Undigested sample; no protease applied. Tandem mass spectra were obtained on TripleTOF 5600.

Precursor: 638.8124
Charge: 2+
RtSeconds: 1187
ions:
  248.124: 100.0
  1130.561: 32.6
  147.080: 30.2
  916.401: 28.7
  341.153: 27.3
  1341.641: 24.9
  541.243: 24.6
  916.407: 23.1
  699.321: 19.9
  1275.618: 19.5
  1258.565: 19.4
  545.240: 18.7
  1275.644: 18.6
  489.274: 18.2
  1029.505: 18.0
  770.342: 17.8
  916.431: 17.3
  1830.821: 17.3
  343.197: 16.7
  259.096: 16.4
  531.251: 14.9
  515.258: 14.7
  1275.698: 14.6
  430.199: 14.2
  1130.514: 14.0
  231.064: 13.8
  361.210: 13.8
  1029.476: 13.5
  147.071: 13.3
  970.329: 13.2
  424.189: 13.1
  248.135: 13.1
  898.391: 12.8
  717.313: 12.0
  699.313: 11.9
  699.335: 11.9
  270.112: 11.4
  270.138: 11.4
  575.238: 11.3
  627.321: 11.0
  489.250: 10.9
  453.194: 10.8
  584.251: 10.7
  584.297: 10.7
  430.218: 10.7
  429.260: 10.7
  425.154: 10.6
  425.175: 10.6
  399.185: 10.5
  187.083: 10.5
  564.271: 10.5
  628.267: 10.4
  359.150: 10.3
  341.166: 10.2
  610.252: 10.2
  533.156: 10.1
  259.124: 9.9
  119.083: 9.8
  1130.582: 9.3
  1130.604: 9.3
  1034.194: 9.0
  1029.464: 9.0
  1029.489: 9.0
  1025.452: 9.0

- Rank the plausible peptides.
  WTAADTAAQITQ
Match probability: 99%
Next best: none found

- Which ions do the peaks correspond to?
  [(248.124, "y2"), (341.166, "b3-H2O"), (343.197, "y3-H2O"), (361.210, "y3"), (489.274, "y4"), (545.240, "b5"), (628.267, "b6-H2O"), (699.313, "b7-H2O"), (717.313, "b7"), (770.342, "b8-H2O"), (898.391, "b9-H2O"), (916.407, "b9"), (1029.505, "b10"), (1130.561, "b11")]